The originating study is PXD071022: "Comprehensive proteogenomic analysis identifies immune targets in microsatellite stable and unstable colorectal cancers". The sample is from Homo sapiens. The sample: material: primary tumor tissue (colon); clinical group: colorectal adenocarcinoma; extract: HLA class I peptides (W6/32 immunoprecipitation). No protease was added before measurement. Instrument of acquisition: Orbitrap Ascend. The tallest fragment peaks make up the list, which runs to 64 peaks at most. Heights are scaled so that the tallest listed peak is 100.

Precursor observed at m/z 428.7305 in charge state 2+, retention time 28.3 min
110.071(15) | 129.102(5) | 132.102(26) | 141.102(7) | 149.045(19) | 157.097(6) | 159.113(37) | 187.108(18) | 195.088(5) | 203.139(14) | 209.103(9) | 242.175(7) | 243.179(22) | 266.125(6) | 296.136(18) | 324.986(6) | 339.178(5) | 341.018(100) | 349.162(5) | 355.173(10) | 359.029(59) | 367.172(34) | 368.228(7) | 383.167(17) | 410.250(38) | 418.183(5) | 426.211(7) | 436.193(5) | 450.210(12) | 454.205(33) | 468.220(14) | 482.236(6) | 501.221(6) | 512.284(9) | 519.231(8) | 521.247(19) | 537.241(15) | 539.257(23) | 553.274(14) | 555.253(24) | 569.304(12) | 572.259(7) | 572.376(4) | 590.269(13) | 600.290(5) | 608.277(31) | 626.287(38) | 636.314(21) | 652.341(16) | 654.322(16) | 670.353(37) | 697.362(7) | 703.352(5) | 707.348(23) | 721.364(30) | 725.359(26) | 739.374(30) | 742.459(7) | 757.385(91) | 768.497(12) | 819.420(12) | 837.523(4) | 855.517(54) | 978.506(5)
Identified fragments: y8 (757.385) | a2 (159.113) | y7 (670.353) | int TGHA (367.172) | y8-H2O (739.374) | y1 (132.102) | b8 (725.359) | b8-H2O (707.348) | b7-H2O (636.314) | b2 (187.108) | int TGH (296.136) | int STGH (383.167) | y7-H2O (652.341) | b7 (654.322) | imm. H (110.071) | b6 (553.274) | y2 (203.139) | y6 (569.304) | y5 (512.284) | a8 (697.362) | int GHA (266.125) | b5 (482.236)
Peptide candidates: {"VSTGHATAL": "99%"}
Modified residues: none; Cleavages seen: 8 of 8; Species: Homo sapiens; Residues whose order the peaks leave open: none